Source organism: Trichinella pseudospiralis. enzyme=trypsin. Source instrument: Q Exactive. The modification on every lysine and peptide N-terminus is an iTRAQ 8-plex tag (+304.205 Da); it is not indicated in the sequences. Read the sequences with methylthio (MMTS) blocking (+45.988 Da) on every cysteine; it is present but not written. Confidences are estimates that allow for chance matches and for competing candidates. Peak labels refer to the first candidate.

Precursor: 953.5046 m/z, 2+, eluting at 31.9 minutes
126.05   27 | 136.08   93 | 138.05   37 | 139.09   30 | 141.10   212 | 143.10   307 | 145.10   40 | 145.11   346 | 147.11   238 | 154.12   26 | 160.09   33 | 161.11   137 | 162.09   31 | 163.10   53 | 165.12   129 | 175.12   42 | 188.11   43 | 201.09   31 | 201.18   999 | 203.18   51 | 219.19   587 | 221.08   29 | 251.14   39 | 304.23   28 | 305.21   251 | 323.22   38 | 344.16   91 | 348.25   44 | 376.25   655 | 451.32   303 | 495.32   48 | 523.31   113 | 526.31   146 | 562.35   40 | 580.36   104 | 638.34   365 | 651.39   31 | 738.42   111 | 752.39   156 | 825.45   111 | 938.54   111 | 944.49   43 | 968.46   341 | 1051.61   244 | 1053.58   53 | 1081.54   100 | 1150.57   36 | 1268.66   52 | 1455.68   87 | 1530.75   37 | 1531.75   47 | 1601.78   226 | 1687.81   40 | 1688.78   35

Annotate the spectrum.
305.21: whole tag; 348.25: a1; 376.25: b1; 451.32: y1; 495.32: a2; 523.31: b2; 562.35: y2-H2O; 580.36: y2; 638.34: b3; 651.39: y3; 752.39: b4; 825.45: y5; 938.54: y6; 944.49: parent-H2O(2+); 968.46: b6; 1053.58: y7; 1081.54: b7; 1150.57: b8-H2O; 1268.66: y9; 1455.68: b11; 1530.75: y11; 1531.75: y11 13C

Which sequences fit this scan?
AFDNTDLSSAEK (very high, 99%)

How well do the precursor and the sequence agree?
Expected m/z 953.5043; deviation +0.3 ppm.